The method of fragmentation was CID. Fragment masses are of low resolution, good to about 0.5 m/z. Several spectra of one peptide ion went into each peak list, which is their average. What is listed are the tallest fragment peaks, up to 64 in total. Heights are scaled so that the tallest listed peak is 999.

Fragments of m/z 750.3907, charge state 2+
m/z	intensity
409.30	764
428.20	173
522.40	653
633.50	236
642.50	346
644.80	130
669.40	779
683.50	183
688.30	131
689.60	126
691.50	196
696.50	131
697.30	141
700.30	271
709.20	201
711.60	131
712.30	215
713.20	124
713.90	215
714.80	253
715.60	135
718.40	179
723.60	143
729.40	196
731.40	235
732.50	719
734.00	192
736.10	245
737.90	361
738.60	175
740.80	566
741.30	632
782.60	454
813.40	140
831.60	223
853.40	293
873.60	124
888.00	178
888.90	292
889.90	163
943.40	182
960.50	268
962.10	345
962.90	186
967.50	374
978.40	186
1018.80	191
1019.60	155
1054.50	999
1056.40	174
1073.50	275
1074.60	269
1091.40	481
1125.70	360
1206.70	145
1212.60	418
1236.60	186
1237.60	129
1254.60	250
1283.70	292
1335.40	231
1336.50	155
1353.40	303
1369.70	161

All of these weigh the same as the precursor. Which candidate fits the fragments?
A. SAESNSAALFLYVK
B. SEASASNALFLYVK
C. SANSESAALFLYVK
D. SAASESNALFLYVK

B fits best. Compare the matched b and y ions: 13 for A, 17 for B, 11 for C and 13 for D.

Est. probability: 99%
Marked peaks:
1054.50 y9
669.40 y5
409.30 y3
522.40 y4
741.30 p-H2O++
1091.40 b11
782.60 y6
1212.60 y11
967.50 y8
1125.70 y10
642.50 y12++
853.40 y7
1283.70 y12
1073.50 b11-H2O
700.30 b8-H2O
960.50 b10-H2O
1254.60 b12
978.40 b10
1236.60 b12-H2O
718.40 b8
428.20 b5-H2O
813.40 b9-H2O